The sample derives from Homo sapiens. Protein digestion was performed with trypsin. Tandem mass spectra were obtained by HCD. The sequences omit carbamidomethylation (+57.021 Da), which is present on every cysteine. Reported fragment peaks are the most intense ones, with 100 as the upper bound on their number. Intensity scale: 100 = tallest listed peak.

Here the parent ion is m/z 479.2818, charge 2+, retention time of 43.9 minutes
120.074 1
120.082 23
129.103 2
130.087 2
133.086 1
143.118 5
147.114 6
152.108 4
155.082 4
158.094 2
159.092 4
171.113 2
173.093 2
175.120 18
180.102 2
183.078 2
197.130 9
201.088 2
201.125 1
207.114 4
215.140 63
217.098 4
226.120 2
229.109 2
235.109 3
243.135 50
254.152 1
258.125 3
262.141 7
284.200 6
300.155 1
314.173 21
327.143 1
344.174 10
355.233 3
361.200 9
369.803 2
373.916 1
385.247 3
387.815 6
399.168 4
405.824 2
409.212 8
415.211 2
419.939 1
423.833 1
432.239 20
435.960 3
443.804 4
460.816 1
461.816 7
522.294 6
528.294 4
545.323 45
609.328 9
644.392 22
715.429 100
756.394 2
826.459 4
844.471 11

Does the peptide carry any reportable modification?
The answer is no.

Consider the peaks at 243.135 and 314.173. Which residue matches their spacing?
A gap of 71.038 fits alanine (A), residue mass 71.037.

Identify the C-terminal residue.
R = arginine.

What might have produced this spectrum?
LEAVLAWR
Reliability: high, 99%

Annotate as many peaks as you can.
internal AV-CO at 143.12, y1-NH3 at 158.09, imm(W) at 159.09, internal AV at 171.11, internal EA-CO at 173.09, y1 at 175.12, internal EA-H2O at 183.08, internal EA at 201.09, a2 at 215.14, b2 at 243.14, internal AW at 258.13, internal AVL at 284.20, internal EAV at 300.16, b3 at 314.17, y2-NH3 at 344.17, y2 at 361.20, y3-NH3 at 415.21, y3 at 432.24, y4-NH3 at 528.29, y4 at 545.32, y5 at 644.39, y6 at 715.43, y7-H2O at 826.46, y7 at 844.47

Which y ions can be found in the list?
y1, y2, y3, y4, y5, y6 and y7.

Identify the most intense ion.
The identity of the m/z 715.429 peak is y6: the last 6 residues (AVLAWR), charge 1+.